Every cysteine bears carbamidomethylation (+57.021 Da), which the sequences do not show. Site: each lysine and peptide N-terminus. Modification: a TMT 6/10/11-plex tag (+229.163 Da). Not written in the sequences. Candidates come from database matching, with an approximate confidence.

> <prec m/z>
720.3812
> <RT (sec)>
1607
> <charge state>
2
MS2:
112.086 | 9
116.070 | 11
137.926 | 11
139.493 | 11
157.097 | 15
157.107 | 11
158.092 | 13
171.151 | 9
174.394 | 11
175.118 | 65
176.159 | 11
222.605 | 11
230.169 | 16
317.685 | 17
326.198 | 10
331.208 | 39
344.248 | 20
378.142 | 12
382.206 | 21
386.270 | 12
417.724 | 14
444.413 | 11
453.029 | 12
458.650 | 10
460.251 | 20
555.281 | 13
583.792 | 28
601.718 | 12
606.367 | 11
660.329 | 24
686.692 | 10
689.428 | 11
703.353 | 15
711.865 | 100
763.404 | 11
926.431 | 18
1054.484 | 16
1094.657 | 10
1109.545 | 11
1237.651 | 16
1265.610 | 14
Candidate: RQHEAEEGVR, 0.99
Mods: only the fixed ones | Intensity explained: 60% | Cleavages seen: 7 of 9 | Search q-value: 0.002 | Protein: Plectin (PLEC, Q15149) | Residues: 2695-2704 | Observed mass: 1438.748 Da | Order not fixed by the main ion series: H3-E4, A5-E6
Annotated peaks: 112.09 immonium R-NH3 | 157.10 int(GV) | 157.11 y1-H2O+ | 158.09 y1-NH3+ | 175.12 y1+ | 230.17 whole tag | 331.21 y3+ | 386.27 b1+ | 417.72 b5-NH3++ | 460.25 y4+ | 555.28 b7++ | 583.79 b8++ | 660.33 y6+ | 711.87 precursor-NH3++ | 763.40 b4-NH3+ | 926.43 y8+ | 1054.48 y9+ | 1109.55 b7+

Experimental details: Taxon: Homo sapiens. Recorded for this sample: strain: MIA PaCa-2; material: cells. Digestion of the proteins employed trypsin. Instrument = Q Exactive.